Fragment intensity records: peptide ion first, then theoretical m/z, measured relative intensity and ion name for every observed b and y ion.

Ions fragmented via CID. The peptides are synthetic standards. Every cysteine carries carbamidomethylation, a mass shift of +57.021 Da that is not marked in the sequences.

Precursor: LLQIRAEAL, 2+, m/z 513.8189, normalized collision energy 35
448.27; I=1.000 "b8++"
400.73; I=0.780 "y7++"
800.46; I=0.661 "y7"
672.40; I=0.460 "y6"
457.28; I=0.378 "y8++"
227.18; I=0.262 "b2"
895.54; I=0.149 "b8"
824.50; I=0.077 "b7"
355.23; I=0.075 "b3"
913.55; I=0.043 "y8"
559.32; I=0.035 "y5"
203.14; I=0.029 "y2"
624.42; I=0.025 "b5"
468.32; I=0.022 "b4"
695.46; I=0.018 "b6"
312.71; I=0.016 "b5++"
403.22; I=0.014 "y4"
412.75; I=0.013 "b7++"
332.18; I=0.006 "y3"
348.23; I=0.001 "b6++"

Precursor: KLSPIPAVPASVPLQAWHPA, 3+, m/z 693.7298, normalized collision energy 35
919.48; I=1.000 "y8"
919.50; I=1.000 "y18++"
878.51; I=0.690 "b17++"
460.24; I=0.557 "y8++"
581.28; I=0.465 "y5"
580.86; I=0.348 "b12++"
637.34; I=0.303 "y12++"
785.47; I=0.216 "b16++"
806.51; I=0.187 "b8"
947.04; I=0.184 "b18++"
1160.70; I=0.171 "b12"
539.36; I=0.158 "b5"
324.17; I=0.130 "y3"
510.25; I=0.125 "y4"
749.95; I=0.111 "b15++"
531.32; I=0.076 "b11++"
770.92; I=0.060 "y15++"
709.34; I=0.046 "y6"
629.38; I=0.041 "b13++"
487.81; I=0.036 "b10++"
707.45; I=0.033 "b7"
1061.64; I=0.030 "b11"
974.60; I=0.026 "b10"
822.43; I=0.025 "y7"
976.04; I=0.024 "y19++"
636.41; I=0.022 "b6"
452.29; I=0.021 "b9++"
355.17; I=0.017 "y6++"
403.76; I=0.015 "b8++"
1018.55; I=0.014 "y9"
1105.58; I=0.012 "y10"
1273.67; I=0.011 "y12"
553.29; I=0.008 "y10++"
995.57; I=0.008 "b19++"
903.57; I=0.007 "b9"
329.22; I=0.005 "b3"
270.18; I=0.004 "b5++"
426.27; I=0.004 "b4"
1176.62; I=0.004 "y11"
686.87; I=0.004 "y13++"
827.46; I=0.003 "y16++"
242.19; I=0.003 "b2"
354.23; I=0.003 "b7++"
318.71; I=0.003 "b6++"
1370.84; I=0.002 "b14"
722.39; I=0.002 "y14++"
1257.76; I=0.001 "b13"
1372.74; I=0.001 "y13"
1443.77; I=0.001 "y14"
1569.94; I=0.001 "b16"
1498.90; I=0.001 "b15"
187.11; I=0.001 "y2"
291.15; I=0.001 "y5++"

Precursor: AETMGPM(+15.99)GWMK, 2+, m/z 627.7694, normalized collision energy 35
527.73; I=1.000 "y9++"
822.36; I=0.588 "y7"
953.40; I=0.244 "y8"
1054.45; I=0.243 "y9"
765.34; I=0.228 "y6"
302.13; I=0.150 "b3"
521.25; I=0.133 "y4"
1108.43; I=0.115 "b10"
977.39; I=0.086 "b9"
490.20; I=0.076 "b5"
278.15; I=0.062 "y2"
592.25; I=0.059 "y10++"
734.28; I=0.057 "b7"
433.18; I=0.056 "b4"
201.09; I=0.048 "b2"
477.21; I=0.043 "y8++"
587.25; I=0.037 "b6"
411.69; I=0.025 "y7++"
791.31; I=0.022 "b8"
464.23; I=0.020 "y3"
668.29; I=0.017 "y5"
383.17; I=0.011 "y6++"
1183.49; I=0.003 "y10"

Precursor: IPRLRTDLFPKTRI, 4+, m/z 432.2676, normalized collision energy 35
556.83; I=1.000 "b9++"
483.30; I=0.874 "b8++"
538.33; I=0.501 "y13+++"
389.25; I=0.438 "y3"
614.40; I=0.398 "y5"
307.70; I=0.376 "y5++"
426.76; I=0.289 "b7++"
517.35; I=0.227 "y4"
532.32; I=0.198 "b13+++"
437.78; I=0.108 "y7++"
381.24; I=0.072 "y6++"
318.72; I=0.068 "b5++"
495.29; I=0.060 "y8++"
371.56; I=0.043 "b9+++"
545.82; I=0.034 "y9++"
369.24; I=0.031 "b6++"
284.84; I=0.029 "b7+++"
669.41; I=0.028 "b11++"
288.20; I=0.020 "y2"
367.25; I=0.018 "b3"
605.36; I=0.017 "b10++"
453.94; I=0.014 "y11+++"
259.18; I=0.013 "y4++"
505.98; I=0.011 "y12+++"
446.61; I=0.010 "b11+++"
761.47; I=0.010 "y6"
364.21; I=0.006 "y9+++"
132.10; I=0.004 "y1"
680.41; I=0.004 "y11++"
211.14; I=0.003 "b2"
254.49; I=0.003 "y6+++"
195.13; I=0.003 "y3++"
874.55; I=0.003 "y7"
636.43; I=0.003 "b5"
292.19; I=0.003 "y7+++"
965.59; I=0.002 "b8"
852.51; I=0.001 "b7"
322.53; I=0.001 "b8+++"
184.13; I=0.001 "b3++"
173.12; I=0.001 "y4+++"
1112.66; I=0.001 "b9"

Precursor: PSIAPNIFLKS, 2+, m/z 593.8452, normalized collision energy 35
818.48; I=1.000 "y7"
889.51; I=0.710 "y8"
953.55; I=0.527 "b9"
369.21; I=0.301 "b4"
1002.60; I=0.277 "y9"
693.39; I=0.222 "b7"
494.30; I=0.190 "y4"
298.18; I=0.152 "b3"
840.46; I=0.145 "b8"
1089.63; I=0.133 "y10"
234.14; I=0.082 "y2"
185.09; I=0.072 "b2"
580.31; I=0.057 "b6"
541.32; I=0.049 "b10++"
347.23; I=0.046 "y3"
409.74; I=0.039 "y7++"
501.80; I=0.022 "y9++"
466.27; I=0.021 "b5"
721.42; I=0.021 "y6"
1081.64; I=0.019 "b10"
445.26; I=0.017 "y8++"
607.38; I=0.013 "y5"
545.32; I=0.013 "y10++"
304.19; I=0.003 "y5++"
361.22; I=0.003 "y6++"

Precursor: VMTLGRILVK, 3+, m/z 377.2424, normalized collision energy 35
231.12; I=1.000 "b2"
332.16; I=0.097 "b3"
359.27; I=0.082 "y3"
180.14; I=0.068 "y3++"
492.31; I=0.060 "b9++"
685.47; I=0.035 "y6"
472.35; I=0.032 "y4"
246.18; I=0.030 "y2"
884.54; I=0.023 "b8"
771.45; I=0.016 "b7"
798.56; I=0.004 "y7"
658.37; I=0.004 "b6"
236.68; I=0.003 "y4++"
502.27; I=0.002 "b5"
147.11; I=0.001 "y1"
899.60; I=0.001 "y8"
628.45; I=0.001 "y5"

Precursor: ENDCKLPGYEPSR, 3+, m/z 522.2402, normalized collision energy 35
403.20; I=1.000 "y7++"
359.12; I=0.441 "b3"
359.20; I=0.441 "y3"
805.38; I=0.269 "y7"
488.25; I=0.237 "y4"
661.31; I=0.167 "y11++"
603.76; I=0.156 "b10++"
603.80; I=0.156 "y10++"
708.33; I=0.136 "y6"
459.74; I=0.083 "y8++"
651.31; I=0.081 "y5"
760.33; I=0.064 "b6"
326.16; I=0.061 "y5++"
457.71; I=0.044 "b8++"
652.28; I=0.033 "b11++"
175.12; I=0.031 "y1"
380.67; I=0.029 "b6++"
539.24; I=0.026 "b9++"
429.19; I=0.025 "b7++"
244.09; I=0.025 "b2"
244.63; I=0.025 "y4++"
180.11; I=0.024 "y3++"
262.15; I=0.015 "y2"
647.25; I=0.012 "b5"
914.40; I=0.010 "b8"
523.79; I=0.008 "y9++"
718.34; I=0.008 "y12++"
918.47; I=0.006 "y8"
857.38; I=0.004 "b7"
324.13; I=0.004 "b5++"
354.67; I=0.001 "y6++"
1206.51; I=0.001 "b10"
1206.59; I=0.001 "y10"
1077.47; I=0.001 "b9"

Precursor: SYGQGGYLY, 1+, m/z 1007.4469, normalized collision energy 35
826.37; I=1.000 "b8"
757.35; I=0.656 "y7"
515.25; I=0.606 "y4"
713.29; I=0.489 "b7"
458.23; I=0.155 "y3"
700.33; I=0.103 "y6"
550.23; I=0.079 "b6"
493.20; I=0.074 "b5"
572.27; I=0.071 "y5"
436.18; I=0.049 "b4"
920.41; I=0.019 "y8"
295.17; I=0.009 "y2"
308.12; I=0.007 "b3"

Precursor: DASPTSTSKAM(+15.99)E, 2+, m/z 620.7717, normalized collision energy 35
484.22; I=1.000 "y9++"
527.74; I=0.373 "y10++"
547.25; I=0.232 "b11++"
967.44; I=0.217 "y9"
581.26; I=0.094 "y5"
769.34; I=0.082 "y7"
682.31; I=0.081 "y6"
946.45; I=0.072 "b10"
274.10; I=0.050 "b3"
494.23; I=0.047 "y4"
1093.48; I=0.038 "b11"
875.41; I=0.035 "b9"
295.10; I=0.034 "y2"
870.39; I=0.034 "y8"
559.24; I=0.029 "b6"
366.13; I=0.028 "y3"
472.20; I=0.024 "b5"
660.28; I=0.023 "b7"
747.32; I=0.020 "b8"
1054.47; I=0.018 "y10"
563.26; I=0.018 "y11++"
187.07; I=0.009 "b2"
473.73; I=0.006 "b10++"
371.16; I=0.004 "b4"
435.70; I=0.003 "y8++"
385.17; I=0.001 "y7++"

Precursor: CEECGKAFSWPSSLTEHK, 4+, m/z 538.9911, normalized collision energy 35
525.60; I=1.000 "y14+++"
449.74; I=0.885 "y8++"
506.60; I=0.573 "y13+++"
628.25; I=0.537 "b10++"
714.38; I=0.512 "y6"
514.26; I=0.505 "y4"
621.96; I=0.443 "y16+++"
669.62; I=0.331 "b17+++"
801.41; I=0.330 "y7"
440.22; I=0.324 "y11+++"
627.35; I=0.316 "y5"
578.95; I=0.309 "y15+++"
579.15; I=0.309 "b4"
659.82; I=0.258 "y11++"
419.12; I=0.227 "b3"
759.39; I=0.225 "y13++"
695.34; I=0.224 "y12++"
898.46; I=0.191 "y8"
418.16; I=0.183 "b7++"
586.29; I=0.182 "y10++"
636.18; I=0.165 "b5"
413.21; I=0.165 "y3"
720.29; I=0.116 "b12++"
763.81; I=0.110 "b13++"
357.69; I=0.109 "y6++"
284.17; I=0.109 "y2"
401.21; I=0.107 "y7++"
1069.41; I=0.103 "b9"
290.08; I=0.096 "b2"
764.27; I=0.094 "b6"
787.90; I=0.076 "y14++"
314.18; I=0.058 "y5++"
382.64; I=0.057 "b6++"
835.31; I=0.056 "b7"
982.38; I=0.043 "b8"
1255.49; I=0.036 "b10"
820.35; I=0.035 "b14++"
391.20; I=0.033 "y10+++"
257.63; I=0.033 "y4++"
300.16; I=0.032 "y8+++"
867.92; I=0.025 "y15++"
362.19; I=0.024 "y9+++"
870.87; I=0.023 "b15++"
207.11; I=0.018 "y3++"
542.77; I=0.014 "y9++"
209.79; I=0.010 "y5+++"
172.09; I=0.010 "y4+++"
932.44; I=0.009 "y16++"
935.39; I=0.007 "b16++"
1084.54; I=0.003 "y9"

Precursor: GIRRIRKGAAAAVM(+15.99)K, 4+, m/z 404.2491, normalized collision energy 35
384.25; I=1.000 "b11+++"
440.95; I=0.715 "b13+++"
469.31; I=0.357 "b8++"
431.74; I=0.237 "y9++"
611.39; I=0.146 "b12++"
393.22; I=0.142 "y3"
407.93; I=0.089 "b12+++"
660.92; I=0.088 "b13++"
464.25; I=0.059 "y4"
294.15; I=0.046 "y2"
294.20; I=0.046 "b7+++"
360.57; I=0.033 "b10+++"
377.89; I=0.033 "y11+++"
147.11; I=0.032 "y1"
575.87; I=0.031 "b11++"
336.89; I=0.025 "b9+++"
540.35; I=0.025 "b10++"
535.29; I=0.023 "y5"
566.34; I=0.021 "y11++"
504.83; I=0.019 "b9++"
376.75; I=0.019 "b6++"
242.16; I=0.016 "b4++"
483.32; I=0.015 "b4"
519.66; I=0.014 "y14+++"
327.21; I=0.013 "b3"
429.93; I=0.013 "y12+++"
367.70; I=0.013 "y8++"
313.21; I=0.011 "b8+++"
268.15; I=0.011 "y5++"
644.39; I=0.009 "y12++"
596.40; I=0.006 "b5"
171.11; I=0.005 "b2"
232.63; I=0.005 "y4++"
677.37; I=0.003 "y7"
303.67; I=0.003 "y6++"
606.33; I=0.003 "y6"
251.50; I=0.003 "b6+++"
199.47; I=0.003 "b5+++"
734.39; I=0.002 "y8"
734.44; I=0.002 "b14++"
197.11; I=0.002 "y3++"
298.70; I=0.002 "b5++"
288.17; I=0.001 "y9+++"
778.98; I=0.001 "y14++"
722.44; I=0.001 "y13++"
937.62; I=0.001 "b8"
752.50; I=0.001 "b6"
164.11; I=0.001 "b3++"

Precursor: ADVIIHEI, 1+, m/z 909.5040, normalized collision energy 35
778.41; I=1.000 "b7"
649.37; I=0.438 "b6"
398.20; I=0.368 "y3"
723.44; I=0.276 "y6"
511.29; I=0.139 "y4"
512.31; I=0.089 "b5"
399.22; I=0.085 "b4"
624.37; I=0.042 "y5"
286.14; I=0.020 "b3"
838.47; I=0.003 "y7"
261.14; I=0.001 "y2"